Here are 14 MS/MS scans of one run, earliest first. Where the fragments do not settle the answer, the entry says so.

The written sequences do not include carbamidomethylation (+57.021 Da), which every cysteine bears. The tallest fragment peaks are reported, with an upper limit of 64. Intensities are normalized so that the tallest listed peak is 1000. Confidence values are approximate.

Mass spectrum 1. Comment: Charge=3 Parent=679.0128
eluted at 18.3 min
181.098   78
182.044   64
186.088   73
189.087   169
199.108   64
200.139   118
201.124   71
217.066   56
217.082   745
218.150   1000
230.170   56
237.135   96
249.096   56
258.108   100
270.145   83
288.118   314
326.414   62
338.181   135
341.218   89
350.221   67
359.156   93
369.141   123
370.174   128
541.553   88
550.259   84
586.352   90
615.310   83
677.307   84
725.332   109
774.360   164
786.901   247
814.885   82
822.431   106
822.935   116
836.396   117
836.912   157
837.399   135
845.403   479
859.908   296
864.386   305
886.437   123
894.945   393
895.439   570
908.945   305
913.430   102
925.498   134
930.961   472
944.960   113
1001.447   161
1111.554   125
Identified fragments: 218.15: y2 +AK, 586.35: y6, 217.08: b2 +TD, 288.12: b3 +A, 359.16: b4 +A, 864.39: b8, 1001.45: b9 +H, 908.95: b16²⁺, 200.14: y2-H2O, 201.12: y2-NH3, 814.89: b14-H2O²⁺, 189.09: a2, 836.40: a8, 258.11: DAA internal, 270.15: PTA internal, 837.40: a8+i
Ranked matches:
* TDAAYRGEHQYRPTAVAK picked at isotope +1: 85%
Matched intensity: 43%; Organism: Leishmania mexicana

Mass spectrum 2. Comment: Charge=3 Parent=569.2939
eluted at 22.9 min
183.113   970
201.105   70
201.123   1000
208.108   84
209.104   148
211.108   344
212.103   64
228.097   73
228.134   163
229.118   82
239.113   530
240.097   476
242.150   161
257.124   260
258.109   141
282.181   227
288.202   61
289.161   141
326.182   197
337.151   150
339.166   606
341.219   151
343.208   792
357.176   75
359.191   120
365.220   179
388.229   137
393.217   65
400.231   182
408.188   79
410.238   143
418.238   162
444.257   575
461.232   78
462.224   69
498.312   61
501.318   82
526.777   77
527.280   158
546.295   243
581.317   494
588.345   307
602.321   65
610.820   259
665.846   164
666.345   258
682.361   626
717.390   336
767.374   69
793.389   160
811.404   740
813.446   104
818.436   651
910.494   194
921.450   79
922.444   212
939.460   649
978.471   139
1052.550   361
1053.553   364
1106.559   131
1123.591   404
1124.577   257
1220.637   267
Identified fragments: 343.21: y3 +PAR, 444.26: y4 +T, 581.32: y5 +H, 682.36: y6 +T, 811.40: y7 +E, 939.46: y8 +Q, 1052.55: y9 +L, 526.78: y9²⁺, 1123.59: y10 +A, 1220.64: y11 +P, 610.82: y11²⁺, 229.12: b2 +EV, 357.18: b3 +Q, 326.18: y3-NH3, 793.39: y7-H2O, 921.45: y8-H2O, 922.44: y8-NH3, 461.23: y8-H2O²⁺, 665.85: y12-H2O²⁺, 666.35: y12-NH3²⁺, 211.11: b2-H2O, 339.17: b3-H2O, 1106.56: b10-H2O, 201.12: a2, 228.13: VQ internal, 239.11: TH internal, 240.10: QE-H2O internal, 242.15: LQ internal, 257.12: QQ internal, 258.11: QE internal, 282.18: PAL internal, 410.24: QPAL internal, 527.28: y9²⁺+i, 1053.55: y9+i
Ranked matches:
* EVQQPALQETHTPAR picked at isotope +1: 99%
Matched intensity: 68%; Organism: Leishmania mexicana

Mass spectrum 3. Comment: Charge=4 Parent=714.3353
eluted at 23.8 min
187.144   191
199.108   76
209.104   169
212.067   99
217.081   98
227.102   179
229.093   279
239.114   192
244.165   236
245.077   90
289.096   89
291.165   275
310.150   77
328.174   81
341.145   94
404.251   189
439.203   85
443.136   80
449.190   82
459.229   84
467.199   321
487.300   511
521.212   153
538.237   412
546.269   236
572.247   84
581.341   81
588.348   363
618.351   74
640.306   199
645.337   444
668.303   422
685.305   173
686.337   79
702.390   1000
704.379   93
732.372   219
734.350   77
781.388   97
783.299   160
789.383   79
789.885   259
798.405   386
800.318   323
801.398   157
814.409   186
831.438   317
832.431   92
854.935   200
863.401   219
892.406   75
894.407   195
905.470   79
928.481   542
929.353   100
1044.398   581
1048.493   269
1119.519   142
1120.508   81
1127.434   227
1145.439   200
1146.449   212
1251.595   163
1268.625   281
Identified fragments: 244.17: y2 +PK, 487.30: y4 +SR, 588.35: y5 +T, 702.39: y6 +N, 831.44: y7 +E, 928.48: y8 +P, 1268.63: y11 +PNE, 798.41: y14²⁺ +NGR, 854.94: y15²⁺ +L, 905.47: y16²⁺ +T, 229.09: b2 +NN, 467.20: b4 +TH, 538.24: b5 +A, 685.31: b6 +F, 800.32: b7 +D, 1044.40: b9 +ED, 1145.44: b10 +T, 814.41: y7-NH3, 1251.60: y11-NH3, 732.37: y13-H2O²⁺, 789.38: y14-H2O²⁺, 789.89: y14-NH3²⁺, 212.07: b2-NH3, 449.19: b4-H2O, 521.21: b5-NH3, 783.30: b7-NH3, 1127.43: b10-H2O, 439.20: a4, 199.11: EP-CO internal, 209.10: HA internal, 217.08: DT internal, 227.10: EP internal, 239.11: TH internal, 245.08: DE internal, 310.15: THA internal, 328.17: NGR internal, 341.15: PNE internal, 459.23: NTSR internal, 1146.45: b10+i
Ranked matches:
* NNTHAFDEDTLNGRPNEPENTSRPK picked at isotope +1: 99%
Matched intensity: 70%; Organism: Leishmania mexicana

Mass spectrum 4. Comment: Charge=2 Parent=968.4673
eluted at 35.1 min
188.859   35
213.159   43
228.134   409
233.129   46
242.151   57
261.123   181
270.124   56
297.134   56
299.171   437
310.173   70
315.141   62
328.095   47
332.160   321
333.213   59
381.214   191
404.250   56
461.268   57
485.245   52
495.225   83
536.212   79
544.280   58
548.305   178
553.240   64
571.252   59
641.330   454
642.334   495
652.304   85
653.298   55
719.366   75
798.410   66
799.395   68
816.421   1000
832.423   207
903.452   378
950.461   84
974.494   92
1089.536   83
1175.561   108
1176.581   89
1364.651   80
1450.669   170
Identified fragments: 333.21: y3 +SVK, 404.25: y4 +A, 461.27: y5 +G, 548.31: y6 +S, 719.37: y8 +GN, 816.42: y9 +P, 903.45: y10 +S, 974.49: y11 +A, 1175.56: y13 +SN, 1450.67: y16 +SST, 299.17: b3 +GLQ, 485.25: b4 +W, 798.41: y9-H2O, 799.40: y9-NH3, 242.15: LQ internal
Ranked matches:
* GLQWSSTSNASPGNSGASVK picked at isotope +1: 99%
Matched intensity: 45%; Organism: Leishmania mexicana

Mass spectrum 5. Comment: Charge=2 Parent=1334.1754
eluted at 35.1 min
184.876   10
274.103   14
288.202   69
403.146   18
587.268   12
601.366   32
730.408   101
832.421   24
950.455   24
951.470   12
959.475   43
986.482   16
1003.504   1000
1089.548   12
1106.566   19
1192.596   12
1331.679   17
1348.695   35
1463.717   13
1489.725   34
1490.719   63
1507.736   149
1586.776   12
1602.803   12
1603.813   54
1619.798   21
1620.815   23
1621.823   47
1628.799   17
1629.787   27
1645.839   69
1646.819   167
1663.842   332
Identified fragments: 1348.70: y14, 1192.60: y22²⁺, 1620.82: b14, 832.42: b7-NH3, 1602.80: b14-H2O, 1603.81: b14-NH3
Ranked matches:
* SVPVRYFVFHSSVDEAATVAATASR: 35%

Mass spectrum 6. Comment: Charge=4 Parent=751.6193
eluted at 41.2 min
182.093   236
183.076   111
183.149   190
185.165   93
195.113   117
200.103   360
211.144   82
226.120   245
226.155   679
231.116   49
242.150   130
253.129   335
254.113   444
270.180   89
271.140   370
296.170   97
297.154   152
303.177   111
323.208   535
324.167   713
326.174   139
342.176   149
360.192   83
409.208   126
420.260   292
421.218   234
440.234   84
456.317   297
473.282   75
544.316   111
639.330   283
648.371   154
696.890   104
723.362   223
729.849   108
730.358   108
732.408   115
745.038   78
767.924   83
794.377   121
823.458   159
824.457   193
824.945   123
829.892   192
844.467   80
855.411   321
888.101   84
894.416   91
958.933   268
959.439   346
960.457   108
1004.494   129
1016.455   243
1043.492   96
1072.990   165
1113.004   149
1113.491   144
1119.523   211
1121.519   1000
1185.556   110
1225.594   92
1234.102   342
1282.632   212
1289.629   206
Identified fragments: 303.18: y2 +QR, 440.23: y3 +H, 639.33: y5 +AQ, 1043.49: y8 +QFE, 729.85: y11²⁺ +MQR, 794.38: y12²⁺ +E, 829.89: y13²⁺ +A, 894.42: y14²⁺ +E, 958.93: y15²⁺ +E, 1016.46: y16²⁺ +D, 1072.99: y17²⁺ +L, 1121.52: y18²⁺ +P, 1185.56: y19²⁺ +K, 1234.10: y20²⁺ +P, 1282.63: y21²⁺ +P, 855.41: y21³⁺, 200.10: b2 +QA, 271.14: b3 +A, 342.18: b4 +A, 1113.00: y18-NH3²⁺, 1225.59: y20-NH3²⁺, 182.09: b2-H2O, 183.08: b2-NH3, 253.13: b3-H2O, 254.11: b3-NH3, 324.17: b4-H2O, 421.22: b5-H2O, 183.15: PL-CO internal, 195.11: PP internal, 211.14: PL internal, 226.16: PK internal, 323.21: PPK internal, 420.26: PPPK internal, 648.37: PPKPLD internal, 959.44: y15²⁺+i
Ranked matches:
* QAAAPPPKPLDEEAEMQRQFEAQHQR picked at isotope +1: 99%
Matched intensity: 71%; Organism: Leishmania mexicana

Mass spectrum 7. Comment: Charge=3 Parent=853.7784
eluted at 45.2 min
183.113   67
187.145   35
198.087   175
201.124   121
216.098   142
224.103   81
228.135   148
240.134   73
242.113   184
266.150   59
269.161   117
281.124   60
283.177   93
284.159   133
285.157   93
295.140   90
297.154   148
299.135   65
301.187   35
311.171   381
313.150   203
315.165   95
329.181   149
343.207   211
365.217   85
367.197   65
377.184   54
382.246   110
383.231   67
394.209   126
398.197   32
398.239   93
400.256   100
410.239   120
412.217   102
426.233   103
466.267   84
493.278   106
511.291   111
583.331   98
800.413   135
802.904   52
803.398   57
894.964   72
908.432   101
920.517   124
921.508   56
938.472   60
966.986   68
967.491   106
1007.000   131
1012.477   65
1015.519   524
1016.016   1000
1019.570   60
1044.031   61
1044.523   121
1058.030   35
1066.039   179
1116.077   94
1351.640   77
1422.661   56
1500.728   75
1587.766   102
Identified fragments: 343.21: y3 +PAR, 802.90: y14²⁺, 894.96: y16²⁺ +AL, 938.47: y17²⁺ +S, 966.99: y18²⁺ +G, 1015.52: y19²⁺ +P, 1066.04: y20²⁺ +T, 228.14: b3 +LGG, 329.18: b4 +T, 583.33: y5-NH3, 920.52: y8-NH3, 1019.57: y9-NH3, 1500.73: y13-NH3, 1587.77: y14-NH3, 1007.00: y19-NH3²⁺, 311.17: b4-H2O, 410.24: b5-H2O, 511.29: b6-H2O, 301.19: a4, 198.09: GGT-H2O internal, 216.10: GGT internal, 224.10: PGS-H2O internal, 242.11: PGS internal, 313.15: PGSA internal, 315.17: GGTV internal, 426.23: PGSAL internal, 967.49: y18²⁺+i, 1016.02: y19²⁺+i
Ranked matches:
* LGGTVTPGSALSGTCYVSHITRPAR picked at isotope +1: 90%
Matched intensity: 61%; Organism: Leishmania mexicana

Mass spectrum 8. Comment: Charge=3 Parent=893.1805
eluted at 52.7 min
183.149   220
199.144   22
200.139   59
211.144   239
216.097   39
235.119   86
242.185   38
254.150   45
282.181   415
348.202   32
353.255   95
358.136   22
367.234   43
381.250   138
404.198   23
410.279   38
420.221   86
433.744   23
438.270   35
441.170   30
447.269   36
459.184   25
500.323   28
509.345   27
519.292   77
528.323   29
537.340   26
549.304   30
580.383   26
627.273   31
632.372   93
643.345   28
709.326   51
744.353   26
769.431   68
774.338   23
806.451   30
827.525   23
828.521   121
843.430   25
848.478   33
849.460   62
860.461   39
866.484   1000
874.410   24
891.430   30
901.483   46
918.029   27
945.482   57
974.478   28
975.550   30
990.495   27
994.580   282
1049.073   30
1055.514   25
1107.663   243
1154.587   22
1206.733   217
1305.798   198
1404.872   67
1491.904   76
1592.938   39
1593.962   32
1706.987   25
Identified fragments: 420.22: y4, 519.29: y5 +V, 632.37: y6 +L, 769.43: y7 +H, 866.48: y8 +P, 433.74: y8²⁺, 994.58: y9 +K, 1107.66: y10 +L, 1206.73: y11 +V, 1305.80: y12 +V, 1404.87: y13 +V, 1491.90: y14 +S, 1592.94: y15 +T, 1706.99: y16 +N, 918.03: y18²⁺ +GA, 975.55: y19²⁺ +N[Deamidated], 1049.07: y20²⁺ +F, 200.14: b2 +AK, 410.28: b4 +PL, 580.38: b6 +AV, 848.48: y8-H2O, 849.46: y8-NH3, 282.18: b6-NH3²⁺, 183.15: PL-CO internal, 199.14: VV internal, 211.14: PL internal, 216.10: NT internal, 235.12: PH internal, 242.19: LK internal, 348.20: PHL internal, 358.14: N[Deamidated]GAN internal, 381.25: PLAV internal, 447.27: PHLV internal, 643.35: PLAVFN[Deamidated] internal
Ranked matches:
* AKPLAVFN[Deamidated]GANTSVVVLKPHLVSTGR picked at isotope +1: 90%
Matched intensity: 79%; Organism: Leishmania mexicana

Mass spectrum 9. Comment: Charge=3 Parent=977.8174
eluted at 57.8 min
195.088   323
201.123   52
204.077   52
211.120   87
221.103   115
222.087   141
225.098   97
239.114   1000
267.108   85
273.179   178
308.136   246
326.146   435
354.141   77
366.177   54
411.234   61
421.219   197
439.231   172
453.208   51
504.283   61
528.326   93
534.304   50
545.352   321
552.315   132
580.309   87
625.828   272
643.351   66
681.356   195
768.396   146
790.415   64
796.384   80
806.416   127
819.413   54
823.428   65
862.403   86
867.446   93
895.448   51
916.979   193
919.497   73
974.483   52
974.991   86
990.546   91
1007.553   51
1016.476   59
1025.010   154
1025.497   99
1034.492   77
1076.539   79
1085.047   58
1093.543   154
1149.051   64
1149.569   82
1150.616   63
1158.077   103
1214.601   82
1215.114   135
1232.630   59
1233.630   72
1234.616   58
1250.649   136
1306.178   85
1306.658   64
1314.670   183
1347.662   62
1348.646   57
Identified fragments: 421.22: y3 +VM[Oxidation]R, 534.30: y4 +L, 1314.67: y22²⁺, 1232.63: y21-NH3²⁺
Ranked matches:
* DVSFVFHFVSNVTYPLGDIEELVM[Oxidation]R picked at isotope +2: 25%
* SHSAATSADTAVSSARPRTSPSCTTRLR: 20%
* DVSFVFHFVSN[Deamidated]VTYPLGDIEELVM[Oxidation]R picked at isotope +1: 20%

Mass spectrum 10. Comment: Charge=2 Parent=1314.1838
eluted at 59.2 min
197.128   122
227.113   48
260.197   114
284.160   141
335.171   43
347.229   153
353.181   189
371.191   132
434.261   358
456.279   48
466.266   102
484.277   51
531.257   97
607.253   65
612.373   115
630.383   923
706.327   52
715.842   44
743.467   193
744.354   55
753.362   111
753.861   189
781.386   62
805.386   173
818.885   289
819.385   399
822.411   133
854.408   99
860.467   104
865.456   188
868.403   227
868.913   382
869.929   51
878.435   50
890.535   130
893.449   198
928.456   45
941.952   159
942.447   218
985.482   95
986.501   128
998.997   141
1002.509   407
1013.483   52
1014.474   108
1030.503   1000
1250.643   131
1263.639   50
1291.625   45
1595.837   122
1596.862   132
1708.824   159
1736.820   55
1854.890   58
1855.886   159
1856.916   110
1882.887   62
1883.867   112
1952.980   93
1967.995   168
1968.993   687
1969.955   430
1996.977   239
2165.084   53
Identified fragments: 260.20: y2 +LK, 347.23: y3 +S, 434.26: y4 +S, 630.38: y6 +PV, 743.47: y7 +L, 890.54: y8 +F, 1595.84: y15, 822.41: b7, 893.45: b8 +A, 1030.50: b9 +H, 753.36: b14²⁺, 818.89: b15²⁺ +M, 1882.89: b17 +VF, 941.95: b17²⁺, 612.37: y6-H2O, 227.11: b2-NH3, 805.39: b7-NH3, 1013.48: b9-NH3, 715.84: b13-H2O²⁺, 744.35: b14-H2O²⁺, 865.46: a8, 1002.51: a9, 1854.89: a17, 197.13: PV internal, 284.16: PVS internal, 371.19: PVSS internal, 484.28: PVSSL internal, 607.25: PYGTGM internal, 753.86: b14²⁺+i, 819.39: b15²⁺+i, 942.45: b17²⁺+i, 1855.89: a17+i
Ranked matches:
* SRLTSYNAHPYGTGMVFLPVSSLK picked at isotope +2: 90%
Matched intensity: 59%; Organism: Leishmania mexicana

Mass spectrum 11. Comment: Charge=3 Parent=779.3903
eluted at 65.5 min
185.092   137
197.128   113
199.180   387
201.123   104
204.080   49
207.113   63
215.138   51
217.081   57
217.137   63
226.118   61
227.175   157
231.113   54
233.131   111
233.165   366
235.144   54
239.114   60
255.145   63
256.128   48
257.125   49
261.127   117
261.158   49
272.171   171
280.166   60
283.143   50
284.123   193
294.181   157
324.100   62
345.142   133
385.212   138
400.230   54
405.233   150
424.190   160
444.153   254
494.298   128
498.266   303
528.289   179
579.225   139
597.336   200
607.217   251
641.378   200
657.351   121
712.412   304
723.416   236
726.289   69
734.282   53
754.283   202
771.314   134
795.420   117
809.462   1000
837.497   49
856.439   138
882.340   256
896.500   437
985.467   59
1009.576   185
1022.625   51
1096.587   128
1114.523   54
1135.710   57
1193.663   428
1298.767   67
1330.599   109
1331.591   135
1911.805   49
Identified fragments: 272.17: y2 +PR, 400.23: y3 +Q, 528.29: y4 +Q, 641.38: y5 +L, 712.41: y6 +A, 809.46: y7 +P, 405.23: y7²⁺, 896.50: y8 +S, 1009.58: y9 +L, 1193.66: y11 +PS, 597.34: y11²⁺, 261.16: b2 +FI, 255.15: y2-NH3, 233.17: a2, 256.13: SPA internal, 284.12: PGE internal, 444.15: PGEC internal, 607.22: PGECY internal, 754.28: PGECYF internal
Ranked matches:
* FIPGECYFQPSLSPALQQPR picked at isotope +1: 98%
Matched intensity: 49%; Organism: Leishmania mexicana

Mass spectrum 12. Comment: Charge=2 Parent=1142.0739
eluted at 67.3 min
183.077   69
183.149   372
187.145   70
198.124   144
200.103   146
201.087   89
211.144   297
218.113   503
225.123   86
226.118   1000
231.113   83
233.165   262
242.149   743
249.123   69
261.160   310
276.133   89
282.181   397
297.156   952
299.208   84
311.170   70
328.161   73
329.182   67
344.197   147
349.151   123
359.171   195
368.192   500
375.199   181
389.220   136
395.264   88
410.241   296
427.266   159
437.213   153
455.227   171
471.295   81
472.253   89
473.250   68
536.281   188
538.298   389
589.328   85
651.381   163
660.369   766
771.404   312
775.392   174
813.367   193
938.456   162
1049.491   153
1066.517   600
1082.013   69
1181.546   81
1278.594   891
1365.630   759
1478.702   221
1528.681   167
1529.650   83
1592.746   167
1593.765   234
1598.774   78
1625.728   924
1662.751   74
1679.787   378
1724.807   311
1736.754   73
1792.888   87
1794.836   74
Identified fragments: 375.20: y3 +AER, 589.33: y5 +TL, 660.37: y6 +A, 775.39: y7 +D, 938.46: y8 +Y, 1066.52: y9 +Q, 1181.55: y10 +D, 1278.59: y11 +P, 1365.63: y12 +S, 1478.70: y13 +L, 1592.75: y14 +N, 1679.79: y15 +S, 1792.89: y16 +L, 242.15: b2 +LQ, 389.22: b3 +F, 1794.84: b16, 1049.49: y9-NH3, 1662.75: y15-NH3, 225.12: b2-NH3, 472.25: b4-H2O
Ranked matches:
* LQFTLSNLSPDQYDATLAER picked at isotope +1: 99%
Matched intensity: 36%; Organism: Leishmania mexicana

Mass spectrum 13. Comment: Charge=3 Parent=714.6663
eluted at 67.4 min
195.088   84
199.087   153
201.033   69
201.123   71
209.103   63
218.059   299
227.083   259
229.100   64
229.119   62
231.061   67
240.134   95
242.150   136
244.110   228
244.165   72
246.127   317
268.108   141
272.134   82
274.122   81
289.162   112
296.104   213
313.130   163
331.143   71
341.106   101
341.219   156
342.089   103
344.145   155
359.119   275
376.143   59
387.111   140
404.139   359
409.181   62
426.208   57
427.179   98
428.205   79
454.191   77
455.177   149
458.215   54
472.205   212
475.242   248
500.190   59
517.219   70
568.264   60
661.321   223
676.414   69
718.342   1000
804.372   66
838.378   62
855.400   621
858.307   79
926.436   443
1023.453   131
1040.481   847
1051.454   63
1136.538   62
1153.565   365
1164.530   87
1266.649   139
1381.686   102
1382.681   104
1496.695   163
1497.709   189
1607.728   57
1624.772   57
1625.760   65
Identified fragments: 289.16: y2 +NR, 475.24: y3 +W, 661.32: y4 +W, 718.34: y5 +G, 855.40: y6 +H, 428.21: y6²⁺, 926.44: y7 +A, 1040.48: y8 +N, 1153.57: y9 +I, 1266.65: y10 +L, 1381.69: y11 +D, 1496.70: y12 +D, 1624.77: y13 +Q, 244.11: b2 +WG, 404.14: b3 +C, 517.22: b4 +L, 272.13: y2-NH3, 458.22: y3-NH3, 838.38: y6-NH3, 1023.45: y8-NH3, 1136.54: y9-NH3, 1607.73: y13-NH3, 804.37: y13-NH3²⁺, 858.31: b7-NH3, 376.14: a3, 195.09: HG internal, 201.12: DL-CO internal, 209.10: AH internal, 218.06: GC internal, 229.12: DL internal, 231.06: DD internal, 242.15: LQ internal, 246.13: CL-CO internal, 274.12: CL internal, 331.14: GCL internal, 341.22: LIN internal, 344.15: DDL internal, 359.12: QDD internal, 472.21: LQDD internal, 1382.68: y11+i, 1497.71: y12+i
Ranked matches:
* WGCLQDDLINAHGWWNR picked at isotope +1: 99%
Matched intensity: 77%; Organism: Leishmania mexicana

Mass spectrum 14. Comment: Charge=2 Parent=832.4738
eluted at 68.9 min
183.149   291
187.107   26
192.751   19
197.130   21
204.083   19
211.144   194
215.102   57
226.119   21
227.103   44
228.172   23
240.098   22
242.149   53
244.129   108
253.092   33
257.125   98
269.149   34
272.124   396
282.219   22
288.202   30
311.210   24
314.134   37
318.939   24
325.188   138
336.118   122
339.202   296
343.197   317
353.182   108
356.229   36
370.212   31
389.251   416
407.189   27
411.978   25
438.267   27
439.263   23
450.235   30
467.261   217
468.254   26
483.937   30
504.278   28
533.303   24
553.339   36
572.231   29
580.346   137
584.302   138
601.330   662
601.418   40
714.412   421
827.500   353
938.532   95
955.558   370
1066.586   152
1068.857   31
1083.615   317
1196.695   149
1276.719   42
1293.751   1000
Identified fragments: 288.20: y2 +LR, 389.25: y3 +T, 504.28: y4 +D, 601.33: y5 +P, 714.41: y6 +L, 827.50: y7 +I, 955.56: y8 +Q, 1083.62: y9 +Q, 1196.70: y10 +L, 1293.75: y11 +P, 215.10: b2 +VN[Deamidated], 272.12: b3 +G, 584.30: y5-NH3, 938.53: y8-NH3, 1066.59: y9-NH3, 533.30: y9-H2O²⁺, 1276.72: y11-NH3, 353.18: b4-H2O, 450.24: b5-H2O, 187.11: a2, 244.13: a3, 183.15: PL-CO internal, 197.13: VP internal, 211.14: PL internal, 242.15: LQ internal, 257.13: QQ internal, 314.13: PDT internal, 339.20: PLQ internal, 438.27: VPLQ internal, 467.26: PLQQ internal, 580.35: PLQQI internal
Ranked matches:
* VN[Deamidated]GVPLQQILPDTLR: 98%
Matched intensity: 84%; Organism: Leishmania mexicana

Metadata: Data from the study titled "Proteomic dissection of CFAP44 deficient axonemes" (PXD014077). organism=Leishmania mexicana MHOM/GT/2001/U1103. The sample: strain: MHOM/GT/2001/U1103 Cas9 T7; material: flagellar skeletons (axonemes) of promastigotes; genotype: parental (Cas9 T7); extract: detergent- and salt-insoluble flagellar skeleton fraction. The protein sample was treated with trypsin for digestion. Spectra were acquired by HCD fragmentation; the instrument was Q Exactive.